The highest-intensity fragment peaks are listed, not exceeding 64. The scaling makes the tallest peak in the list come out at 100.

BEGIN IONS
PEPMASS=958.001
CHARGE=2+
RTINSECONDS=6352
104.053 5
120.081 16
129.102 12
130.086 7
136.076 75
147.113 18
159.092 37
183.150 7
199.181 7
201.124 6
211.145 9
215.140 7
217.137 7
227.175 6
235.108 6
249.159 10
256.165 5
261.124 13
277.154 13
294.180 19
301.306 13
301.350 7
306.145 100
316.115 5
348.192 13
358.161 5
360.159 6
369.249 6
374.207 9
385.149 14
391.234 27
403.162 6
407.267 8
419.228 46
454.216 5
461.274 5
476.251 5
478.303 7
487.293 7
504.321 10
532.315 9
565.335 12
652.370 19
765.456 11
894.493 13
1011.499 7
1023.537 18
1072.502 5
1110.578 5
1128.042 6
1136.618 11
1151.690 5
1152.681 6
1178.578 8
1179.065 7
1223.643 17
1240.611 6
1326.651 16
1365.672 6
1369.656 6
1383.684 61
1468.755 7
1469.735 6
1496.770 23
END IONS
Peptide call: AAYLLGCSLEELSSAIFK, probability 0.99
Chemical formula: C87H139N19O27S
Calculated mass: 1913.9809 Da
Intensity explained: 70%
Bond coverage: 15 of 17
Protein's organism: Mus musculus
Precursor neutral mass: 1913.987 Da
Order not shown by the fragments: A1-Y3
Identified fragments:
m/z 120.081: immonium F
m/z 129.102: y1-H2O
m/z 130.086: y1-NH3
m/z 136.076: immonium Y
m/z 147.113: y1
m/z 199.181: LL-CO internal
m/z 201.124: SL internal
m/z 227.175: LL internal
m/z 235.108: AY internal
m/z 277.154: y2-NH3
m/z 294.180: y2
m/z 306.145: b3
m/z 348.192: AYL internal
m/z 391.234: a4
m/z 407.267: y3
m/z 419.228: b4
m/z 461.274: y4-NH3
m/z 478.303: y4
m/z 504.321: a5
m/z 532.315: b5
m/z 565.335: y5
m/z 652.370: y6
m/z 765.456: y7
m/z 894.493: y8
m/z 1023.537: y9
m/z 1136.618: y10
m/z 1223.643: y11
m/z 1326.651: y12
m/z 1365.672: y13-H2O
m/z 1383.684: y13
m/z 1496.770: y14

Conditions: The sample material stems from Mus musculus. Experimental condition: strain: C57BL/10J; extract: SDS lysate, MED FASP LysC and trypsin digest. Proteins were cut into peptides with trypsin. Instrument = Q Exactive HF; fragmentation = HCD.